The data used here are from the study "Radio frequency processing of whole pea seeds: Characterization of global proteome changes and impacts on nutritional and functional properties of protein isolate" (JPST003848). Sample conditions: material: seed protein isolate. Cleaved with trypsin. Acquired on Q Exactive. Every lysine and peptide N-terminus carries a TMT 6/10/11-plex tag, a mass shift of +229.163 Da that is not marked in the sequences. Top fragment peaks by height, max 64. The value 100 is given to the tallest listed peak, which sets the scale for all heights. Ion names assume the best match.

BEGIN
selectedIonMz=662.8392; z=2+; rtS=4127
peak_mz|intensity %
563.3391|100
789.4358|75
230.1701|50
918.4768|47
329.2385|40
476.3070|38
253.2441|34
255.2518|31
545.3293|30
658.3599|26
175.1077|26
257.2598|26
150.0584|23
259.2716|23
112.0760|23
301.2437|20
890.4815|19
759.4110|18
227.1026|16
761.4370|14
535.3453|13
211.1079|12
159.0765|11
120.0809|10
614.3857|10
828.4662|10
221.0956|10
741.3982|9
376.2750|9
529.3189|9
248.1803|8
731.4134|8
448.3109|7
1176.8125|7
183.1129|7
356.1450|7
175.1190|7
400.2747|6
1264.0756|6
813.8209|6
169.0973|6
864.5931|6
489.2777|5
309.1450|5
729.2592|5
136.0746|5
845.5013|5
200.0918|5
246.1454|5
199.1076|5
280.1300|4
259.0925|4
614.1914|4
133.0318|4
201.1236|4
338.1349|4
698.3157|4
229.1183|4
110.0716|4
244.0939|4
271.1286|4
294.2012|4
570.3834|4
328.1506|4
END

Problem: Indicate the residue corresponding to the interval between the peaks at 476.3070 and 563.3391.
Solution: For a gap of 87.0321, the match is serine (S), with residue mass 87.0320.

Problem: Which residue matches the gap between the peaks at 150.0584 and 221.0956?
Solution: Delta = 71.0372; match: alanine (A) (residue mass 71.0371).

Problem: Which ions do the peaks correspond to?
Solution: 150.06 is y1, 221.10 is y2, 329.24 is b1, 476.31 is b2, 563.34 is b3, 789.44 is b5, 918.48 is b6, 545.33 is b3-H2O, 301.24 is a1, 448.31 is a2, 535.35 is a3, 761.44 is a5, 890.48 is a6, 159.08 is int SA, 199.11 is int PE-CO, 201.12 is int EV-CO, 211.11 is int EV-H2O, 227.10 is int PE, 229.12 is int EV, 259.09 is int EE, 338.13 is int PEE-H2O, 356.15 is int PEE, 120.08 is Imm-F, 230.17 is cleaved tag

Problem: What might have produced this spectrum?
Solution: VFSPEEVSAM
Match confidence: 99%

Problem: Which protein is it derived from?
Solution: Luminal-binding protein 4 (KIW84_070677, A0A9D4ZUW7, Pisum sativum), residues 205 to 214; number of other genes with the same peptide: 1.

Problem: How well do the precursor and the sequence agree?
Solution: Since the calculated m/z is 662.8364, the error works out to +4.2 ppm.

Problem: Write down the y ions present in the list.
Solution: y1 and y2.

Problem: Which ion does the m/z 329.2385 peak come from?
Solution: m/z: 329.2385 | Ion: b1 | Description: the first residue (V), charge 1+